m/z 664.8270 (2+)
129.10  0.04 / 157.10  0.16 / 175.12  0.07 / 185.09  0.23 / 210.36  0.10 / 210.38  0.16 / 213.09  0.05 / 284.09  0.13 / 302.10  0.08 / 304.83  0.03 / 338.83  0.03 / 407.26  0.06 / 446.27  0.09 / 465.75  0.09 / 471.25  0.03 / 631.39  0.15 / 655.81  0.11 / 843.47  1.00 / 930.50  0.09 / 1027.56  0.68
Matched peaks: 175.12 [y1], 446.27 [y4], 631.39 [y6], 843.47 [y8], 930.50 [y9], 465.75 [y9++], 1027.56 [y10], 302.10 [b3], 284.09 [b3-H2O], 655.81 [precursor-H2O++], 157.10 [internal PS-CO], 185.09 [internal PS], 213.09 [internal DP]
What it could be:
1) EGDPSPDGKGTIR	0.99
Modifications: none
Chemical formula: C54H89N17O22
Calculated mass: 1327.6368 Da
Backbone bonds with an ion: 6 of 12
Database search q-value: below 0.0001
Protein's organism: Bacillus subtilis
Precursor neutral mass: 1327.639 Da
Order not shown by the fragments: E1-D3, P6-D7, G8-K9, G10-I12

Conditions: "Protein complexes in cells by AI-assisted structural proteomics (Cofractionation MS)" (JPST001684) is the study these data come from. organism=Bacillus subtilis subsp. subtilis str. 168. Sample details: strain: 168. Digest: trypsin. The mass spectrometer was Q Exactive.